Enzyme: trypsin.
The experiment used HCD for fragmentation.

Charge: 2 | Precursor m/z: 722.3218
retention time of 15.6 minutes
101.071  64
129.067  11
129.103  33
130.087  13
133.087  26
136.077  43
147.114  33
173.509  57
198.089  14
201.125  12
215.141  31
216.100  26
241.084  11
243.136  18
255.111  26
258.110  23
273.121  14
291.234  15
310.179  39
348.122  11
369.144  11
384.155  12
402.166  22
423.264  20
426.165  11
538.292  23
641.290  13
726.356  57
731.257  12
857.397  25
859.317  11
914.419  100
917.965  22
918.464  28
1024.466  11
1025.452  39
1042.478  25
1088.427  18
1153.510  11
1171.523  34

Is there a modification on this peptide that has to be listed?
No, there is none to report.

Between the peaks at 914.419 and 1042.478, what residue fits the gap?
The gap equals 128.059 and corresponds to glutamine (Q), which has a residue mass of 128.059.

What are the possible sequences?
GSQEQGMGMDLYK
ID confidence: 0.99
Other contenders: none close

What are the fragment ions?
147.114 → y1 +K
310.179 → y2 +Y
423.264 → y3 +L
538.292 → y4 +D
726.356 → y6 +GM
857.397 → y7 +M
914.419 → y8 +G
1042.478 → y9 +Q
1171.523 → y10 +E
273.121 → b3 +GSQ
402.166 → b4 +E
129.103 → y1-H2O
130.087 → y1-NH3
1024.466 → y9-H2O
1025.452 → y9-NH3
1153.510 → y10-H2O
641.290 → y11-H2O++
255.111 → b3-H2O
384.155 → b4-H2O
198.089 → SQ-H2O internal
216.100 → SQ internal
258.110 → QE internal
101.071 → Q immonium
136.077 → Y immonium